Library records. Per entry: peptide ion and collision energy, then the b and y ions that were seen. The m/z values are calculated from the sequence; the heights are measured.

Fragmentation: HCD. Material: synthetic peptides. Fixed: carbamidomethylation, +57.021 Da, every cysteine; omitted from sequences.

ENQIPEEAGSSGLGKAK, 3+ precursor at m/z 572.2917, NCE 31
147.113=2 [y1];
218.150=3 [y2];
244.093=3 [b2];
372.151=10 [b3];
402.732=1 [y9^2];
403.266=4 [y4];
438.251=1 [y10^2];
485.235=4 [b4];
502.772=2 [y11^2];
516.350=1 [y5];
567.293=3 [y12^2];
573.372=5 [y6];
615.820=100 [y13^2];
660.404=5 [y7];
672.362=11 [y14^2];
747.436=4 [y8];
804.457=13 [y9];
875.495=9 [y10];
1004.537=10 [y11];
1133.580=4 [y12];
1230.632=4 [y13]

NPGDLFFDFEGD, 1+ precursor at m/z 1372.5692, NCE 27
212.103=7 [b2];
384.151=68 [b4];
467.177=12 [y4];
497.235=87 [b5];
644.304=94 [b6];
729.273=26 [y6];
791.372=49 [b7];
876.341=28 [y7];
906.399=62 [b8];
989.425=8 [y8];
1053.468=40 [b9];
1182.510=39 [b10];
1258.526=100 [y11]

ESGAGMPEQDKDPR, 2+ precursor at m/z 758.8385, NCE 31
175.119=4 [y1];
272.172=100 [y2];
274.103=2 [b3];
402.162=2 [b5];
492.741=1 [y8^2];
515.294=2 [y4];
533.202=2 [b6];
758.379=5 [y6];
984.474=26 [y8];
1115.515=1 [y9];
1245.505=23 [b12]

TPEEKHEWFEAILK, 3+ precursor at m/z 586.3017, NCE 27
147.113=71 [y1];
199.108=57 [b2];
260.197=57 [y2];
328.150=14 [b3];
361.677=14 [b6^2];
373.281=7 [y3];
426.198=57 [b7^2];
444.318=29 [y4];
453.758=7 [y7^2];
457.193=14 [b4];
519.238=43 [b8^2];
573.361=43 [y5];
585.288=14 [b5];
586.809=50 [y9^2];
592.772=21 [b9^2];
650.856=29 [y10^2];
657.293=21 [b10^2];
692.812=79 [b11^2];
715.377=43 [y11^2];
720.429=64 [y6];
749.354=57 [b12^2];
779.899=100 [y12^2];
805.896=14 [b13^2];
828.425=86 [y13^2];
906.508=36 [y7];
1035.551=14 [y8];
1172.610=7 [y9]

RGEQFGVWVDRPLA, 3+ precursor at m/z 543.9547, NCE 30
203.139=2 [y2];
236.119=2 [b4^2];
300.192=7 [y3];
309.653=10 [b5^2];
335.698=3 [y6^2];
338.164=17 [b6^2];
343.172=4 [b3];
387.698=3 [b7^2];
428.737=14 [y7^2];
456.293=16 [y4];
471.231=42 [b4];
480.738=14 [b8^2];
571.320=85 [y5];
618.299=10 [b5];
665.836=7 [b11^2];
670.388=100 [y6];
675.321=96 [b6];
770.905=3 [b13^2];
774.389=99 [b7];
856.468=87 [y7];
955.536=5 [y8];
960.469=15 [b8];
1012.557=4 [y9]

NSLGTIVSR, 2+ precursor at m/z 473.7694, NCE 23
175.119=1 [y1];
202.082=33 [b2];
262.151=5 [y2];
315.166=28 [b3];
361.219=11 [y3];
372.188=5 [b4];
373.232=4 [y7^2];
416.748=5 [y8^2];
473.235=3 [b5];
474.303=16 [y4];
575.351=13 [y5];
632.373=100 [y6];
745.457=42 [y7];
832.489=3 [y8]

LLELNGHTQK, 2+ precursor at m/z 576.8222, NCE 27
147.113=11 [y1];
227.175=70 [b2];
275.171=5 [y2];
356.218=37 [b3];
376.219=11 [y3];
399.217=4 [y7^2];
463.738=41 [y8^2];
469.302=5 [b4];
513.278=5 [y4];
520.280=43 [y9^2];
570.299=20 [y5];
583.345=3 [b5];
684.342=41 [y6];
777.425=5 [b7];
797.426=46 [y7];
878.473=5 [b8];
926.469=100 [y8];
1006.532=5 [b9];
1039.553=9 [y9]

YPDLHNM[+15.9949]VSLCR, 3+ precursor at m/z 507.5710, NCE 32
175.119=12 [y1];
261.123=4 [b2];
335.150=13 [y2];
370.672=8 [b6^2];
376.150=4 [b3];
391.188=2 [y6^2];
444.189=6 [b7^2];
448.234=19 [y3];
516.739=38 [y8^2];
535.266=73 [y4];
573.281=42 [y9^2];
626.293=4 [b5];
630.795=46 [y10^2];
634.334=31 [y5];
679.321=100 [y11^2];
781.370=12 [y6];
895.412=27 [y7];
1032.471=6 [y8]

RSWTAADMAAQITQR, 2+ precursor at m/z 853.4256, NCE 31
175.119=100 [y1];
244.140=12 [b2];
303.178=9 [y2];
404.225=11 [y3];
430.220=3 [b3];
460.208=8 [b8^2];
495.727=8 [b9^2];
517.309=8 [y4];
531.245=5 [b10^2];
602.305=5 [b5];
645.368=8 [y5];
673.342=8 [b6];
716.405=15 [y6];
787.442=11 [y7];
788.369=65 [b7]

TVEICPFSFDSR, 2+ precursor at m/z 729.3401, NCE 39
175.119=27 [y1];
201.123=78 [b2];
262.151=100 [y2];
330.166=45 [b3];
377.178=7 [y3];
443.250=1 [b4];
508.219=1 [y8^2];
524.246=6 [y4];
611.278=16 [y5];
758.347=13 [y6];
855.400=77 [y7];
1015.430=36 [y8];
1128.514=17 [y9];
1257.557=16 [y10]

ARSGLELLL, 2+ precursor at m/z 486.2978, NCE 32
132.102=18 [y1];
228.146=1 [b2];
245.186=15 [y2];
307.666=3 [b6^2];
364.208=3 [b7^2];
485.283=7 [b5];
614.326=96 [b6];
727.410=100 [b7];
840.494=20 [b8]

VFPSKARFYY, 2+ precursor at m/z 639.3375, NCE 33
182.081=7 [y1];
247.144=10 [b2];
345.145=1 [y2];
424.227=5 [y6^2];
467.743=9 [y7^2];
516.269=100 [y8^2];
589.803=18 [y9^2];
648.314=3 [y4];
719.351=17 [y5];
847.446=16 [y6];
934.478=36 [y7];
1031.531=74 [y8]

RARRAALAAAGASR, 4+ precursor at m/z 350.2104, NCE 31
167.098=3 [y3^2];
175.119=21 [y1];
195.608=1 [y4^2];
204.466=3 [b5^3];
228.146=9 [b2];
231.127=3 [y5^2];
262.151=20 [y2];
265.840=9 [b7^3];
289.519=21 [b8^3];
306.196=1 [b5^2];
313.198=20 [b9^3];
333.188=21 [y3];
336.877=6 [b10^3];
341.715=6 [b6^2];
355.884=3 [b11^3];
390.210=100 [y4];
398.257=16 [b7^2];
433.775=51 [b8^2];
461.247=43 [y5];
469.294=39 [b9^2];
504.812=4 [b10^2];
532.284=12 [y6];
533.323=6 [b11^2];
568.842=2 [b12^2];
603.321=2 [y7]